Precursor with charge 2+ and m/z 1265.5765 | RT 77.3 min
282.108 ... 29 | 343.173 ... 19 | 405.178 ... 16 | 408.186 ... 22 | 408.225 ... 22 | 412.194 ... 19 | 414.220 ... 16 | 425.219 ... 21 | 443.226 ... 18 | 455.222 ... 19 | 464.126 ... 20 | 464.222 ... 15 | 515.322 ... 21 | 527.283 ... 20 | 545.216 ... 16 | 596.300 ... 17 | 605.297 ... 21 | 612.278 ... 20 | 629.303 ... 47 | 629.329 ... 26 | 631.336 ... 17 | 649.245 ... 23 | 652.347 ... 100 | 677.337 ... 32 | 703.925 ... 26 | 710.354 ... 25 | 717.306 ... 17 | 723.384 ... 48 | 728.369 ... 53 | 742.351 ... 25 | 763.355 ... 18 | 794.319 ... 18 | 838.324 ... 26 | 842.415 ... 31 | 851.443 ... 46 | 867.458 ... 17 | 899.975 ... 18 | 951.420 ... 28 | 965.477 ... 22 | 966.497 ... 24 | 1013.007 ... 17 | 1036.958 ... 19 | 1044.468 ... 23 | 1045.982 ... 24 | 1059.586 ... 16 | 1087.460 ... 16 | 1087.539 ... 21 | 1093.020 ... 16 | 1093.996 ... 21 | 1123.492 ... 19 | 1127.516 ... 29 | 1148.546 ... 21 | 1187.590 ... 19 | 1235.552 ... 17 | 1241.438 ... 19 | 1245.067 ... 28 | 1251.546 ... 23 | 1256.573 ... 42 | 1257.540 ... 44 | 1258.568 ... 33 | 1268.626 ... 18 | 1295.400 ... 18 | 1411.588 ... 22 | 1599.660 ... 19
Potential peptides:
1. QAGSVWVNDYDAVC[Carbamidomethyl]NQAPFGGFK | 99%
Modifications: carbamidomethylation on C14
Chemical formula: C113H160N30O35S
Cleavages seen: 10 of 22
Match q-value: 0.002
Termini: one end was not made by the enzyme
Order taken from the database: Q1-S4, D9-C14, P18-F19, G20-K23
Peak labels:
652.347 → y6
728.369 → b7
723.384 → y7
629.303 → b6
851.443 → y8
1256.573 → prec-H2O^2+
842.415 → b8
951.420 → y17^2+
710.354 → b7-H2O
1044.468 → y18^2+
965.477 → y9
408.225 → y4
1093.996 → y19^2+
425.219 → b5-H2O
612.278 → b6-NH3
443.226 → b5

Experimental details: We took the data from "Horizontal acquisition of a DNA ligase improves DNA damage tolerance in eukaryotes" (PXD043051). Source species: Adineta vaga. Conditions of this sample: material: whole animal soluble protein extract. Protease used: trypsin. Spectra were acquired on timsTOF Pro.